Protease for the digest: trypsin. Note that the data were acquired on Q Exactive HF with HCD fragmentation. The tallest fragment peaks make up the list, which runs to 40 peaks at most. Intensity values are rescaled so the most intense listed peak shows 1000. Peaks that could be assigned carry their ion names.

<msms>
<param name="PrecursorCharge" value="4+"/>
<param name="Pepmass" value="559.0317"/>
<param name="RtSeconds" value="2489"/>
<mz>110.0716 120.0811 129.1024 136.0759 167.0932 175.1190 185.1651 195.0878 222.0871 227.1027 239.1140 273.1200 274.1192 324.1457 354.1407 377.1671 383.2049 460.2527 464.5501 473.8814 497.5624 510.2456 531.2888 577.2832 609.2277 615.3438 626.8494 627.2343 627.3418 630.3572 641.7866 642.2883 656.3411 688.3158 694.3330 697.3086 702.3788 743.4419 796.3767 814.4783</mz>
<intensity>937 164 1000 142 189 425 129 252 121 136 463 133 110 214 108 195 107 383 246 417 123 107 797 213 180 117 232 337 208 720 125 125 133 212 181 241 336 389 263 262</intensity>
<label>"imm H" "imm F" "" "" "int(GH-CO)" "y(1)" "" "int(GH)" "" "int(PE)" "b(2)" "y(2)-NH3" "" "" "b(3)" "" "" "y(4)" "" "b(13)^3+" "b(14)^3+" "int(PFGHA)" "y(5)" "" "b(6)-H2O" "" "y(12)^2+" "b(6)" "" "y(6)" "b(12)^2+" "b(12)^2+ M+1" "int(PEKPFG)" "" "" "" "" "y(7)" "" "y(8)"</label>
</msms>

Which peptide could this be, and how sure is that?
THDDGTPEKPFGHALVAGIDR (99%)

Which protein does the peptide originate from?
60S ribosomal protein L27 (RpL27, Q9VBN5), residues 28 to 48.

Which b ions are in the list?
b2, b3, b6, b12, b13 and b14.

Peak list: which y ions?
y1, y4, y5, y6, y7, y8 and y12.